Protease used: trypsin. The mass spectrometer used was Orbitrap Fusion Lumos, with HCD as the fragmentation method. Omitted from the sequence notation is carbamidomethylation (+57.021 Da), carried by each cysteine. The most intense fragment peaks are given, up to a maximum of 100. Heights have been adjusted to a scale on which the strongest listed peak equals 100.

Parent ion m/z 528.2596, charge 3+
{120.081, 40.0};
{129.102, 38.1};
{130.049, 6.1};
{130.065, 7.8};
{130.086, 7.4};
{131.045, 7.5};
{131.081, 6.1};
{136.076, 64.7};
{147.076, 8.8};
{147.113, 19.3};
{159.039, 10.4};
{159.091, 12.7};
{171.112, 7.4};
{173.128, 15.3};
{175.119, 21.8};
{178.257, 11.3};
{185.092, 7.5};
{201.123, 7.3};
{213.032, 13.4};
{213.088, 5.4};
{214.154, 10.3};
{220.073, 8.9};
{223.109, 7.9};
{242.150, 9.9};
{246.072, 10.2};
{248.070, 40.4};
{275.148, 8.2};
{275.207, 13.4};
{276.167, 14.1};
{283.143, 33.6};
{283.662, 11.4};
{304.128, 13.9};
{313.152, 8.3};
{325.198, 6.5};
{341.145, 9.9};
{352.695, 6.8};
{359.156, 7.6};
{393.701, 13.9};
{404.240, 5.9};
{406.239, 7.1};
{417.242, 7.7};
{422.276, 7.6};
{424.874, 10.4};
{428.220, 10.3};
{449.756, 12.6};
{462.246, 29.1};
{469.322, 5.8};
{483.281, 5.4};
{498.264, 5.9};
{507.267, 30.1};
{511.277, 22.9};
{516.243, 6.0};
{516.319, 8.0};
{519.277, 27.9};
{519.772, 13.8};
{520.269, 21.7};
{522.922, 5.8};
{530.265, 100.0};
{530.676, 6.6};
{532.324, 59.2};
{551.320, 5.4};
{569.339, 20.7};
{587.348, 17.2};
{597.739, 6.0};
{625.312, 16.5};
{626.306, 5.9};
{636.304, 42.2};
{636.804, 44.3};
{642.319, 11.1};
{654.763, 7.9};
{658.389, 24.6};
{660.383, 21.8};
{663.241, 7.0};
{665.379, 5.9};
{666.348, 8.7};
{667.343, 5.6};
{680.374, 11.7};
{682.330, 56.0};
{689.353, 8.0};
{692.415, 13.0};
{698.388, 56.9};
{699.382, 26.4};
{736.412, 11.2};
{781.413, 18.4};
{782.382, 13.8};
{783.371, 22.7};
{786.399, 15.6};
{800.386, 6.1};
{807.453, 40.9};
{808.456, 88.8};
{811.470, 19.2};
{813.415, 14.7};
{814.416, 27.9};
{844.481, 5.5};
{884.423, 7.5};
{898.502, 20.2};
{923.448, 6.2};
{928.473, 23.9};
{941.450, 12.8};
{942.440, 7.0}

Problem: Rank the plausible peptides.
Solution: RPAWMGTTGYWTR (confidence 90%)

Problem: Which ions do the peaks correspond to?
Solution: 136.08: immonium Y, 159.09: immonium W, 175.12: y1, 276.17: y2, 325.20: b3, 462.25: y3, 483.28: a4, 511.28: b4, 625.31: y4, 642.32: b5, 682.33: y5, 782.38: b7-18, 783.37: y6, 800.39: b7, 884.42: y7, 941.45: y8

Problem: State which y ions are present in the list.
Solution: y1, y2, y3, y4, y5, y6, y7 and y8.

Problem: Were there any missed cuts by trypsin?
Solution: There are none.

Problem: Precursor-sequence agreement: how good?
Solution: Referenced to the computed m/z of 528.2576, the error is +3.7 ppm.